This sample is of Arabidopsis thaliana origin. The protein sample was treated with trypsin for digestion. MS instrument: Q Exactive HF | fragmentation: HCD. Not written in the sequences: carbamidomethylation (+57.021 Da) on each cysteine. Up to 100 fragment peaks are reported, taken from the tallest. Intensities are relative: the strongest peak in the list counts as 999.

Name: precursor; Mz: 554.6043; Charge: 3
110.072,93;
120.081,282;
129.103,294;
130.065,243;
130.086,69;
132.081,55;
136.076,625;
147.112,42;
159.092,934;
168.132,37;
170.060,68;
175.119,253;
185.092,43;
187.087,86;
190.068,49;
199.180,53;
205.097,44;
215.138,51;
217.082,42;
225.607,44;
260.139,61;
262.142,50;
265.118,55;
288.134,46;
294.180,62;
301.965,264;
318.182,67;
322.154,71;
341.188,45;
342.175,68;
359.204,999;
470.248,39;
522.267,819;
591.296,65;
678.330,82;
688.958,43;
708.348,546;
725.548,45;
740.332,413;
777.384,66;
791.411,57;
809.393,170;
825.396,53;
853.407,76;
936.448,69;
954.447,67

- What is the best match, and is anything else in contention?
  1) KYEFGDITWYPSR (prob. 0.99)

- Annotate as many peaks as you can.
  120.081 F immonium
136.076 Y immonium
159.092 W immonium
175.119 y1
185.092 internal PS
205.097 internal FG
215.138 internal IT
260.139 internal TW-28
288.134 internal TW
342.175 y3-17
359.204 y3
522.267 y4
708.348 y5
740.332 b6
809.393 y6
853.407 b7
936.448 b8-18
954.447 b8

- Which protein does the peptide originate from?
  L-gulonolactone oxidase 3 (GULLO3, Q9LYD8), residues 258 to 270; it is shared, with other genes numbering 3.

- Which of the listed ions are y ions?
  y1, y3, y4, y5 and y6.